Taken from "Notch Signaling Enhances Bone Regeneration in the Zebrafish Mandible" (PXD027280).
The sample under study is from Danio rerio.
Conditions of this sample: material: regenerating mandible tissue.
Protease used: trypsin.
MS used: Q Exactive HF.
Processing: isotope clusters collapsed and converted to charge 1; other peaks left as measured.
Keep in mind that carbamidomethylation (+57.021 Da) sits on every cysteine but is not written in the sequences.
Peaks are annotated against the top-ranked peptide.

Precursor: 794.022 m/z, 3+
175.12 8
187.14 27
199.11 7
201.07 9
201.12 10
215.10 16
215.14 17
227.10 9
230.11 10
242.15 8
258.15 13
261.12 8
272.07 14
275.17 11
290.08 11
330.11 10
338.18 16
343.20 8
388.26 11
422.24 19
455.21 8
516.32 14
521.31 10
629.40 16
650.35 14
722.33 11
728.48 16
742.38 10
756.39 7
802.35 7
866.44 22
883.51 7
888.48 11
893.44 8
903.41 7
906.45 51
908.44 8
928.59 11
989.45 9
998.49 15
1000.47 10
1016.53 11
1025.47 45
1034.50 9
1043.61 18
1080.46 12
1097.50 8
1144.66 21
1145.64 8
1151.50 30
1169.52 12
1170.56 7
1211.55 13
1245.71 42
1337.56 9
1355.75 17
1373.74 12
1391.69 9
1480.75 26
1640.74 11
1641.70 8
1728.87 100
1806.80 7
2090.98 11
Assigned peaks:
y2-NH3	258.15
b2-H2O	272.07
y2	275.17
b2	290.08
int(SIH)	338.18
y3	422.24
y4	521.31
y5	650.35
b6-H2O	722.33
y16++	989.45
y8	1025.47
b9-H2O	1080.46
b10-H2O	1151.50
b10	1169.52
y9	1211.55
b11-H2O	1337.56
y13	1640.74
y17	2090.98
Assignment: ECLSIHPTCAWCSQEVFQK
Match confidence: 99%
Calculated mass: 2379.0446 Da
Explained intensity: 28%
Bond coverage: 9 of 18
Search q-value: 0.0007
Source protein: Integrin beta (itgb3a, Q3LTM4)
Position in protein: 35-53
Species: Danio rerio
Neutral mass: 2379.044 Da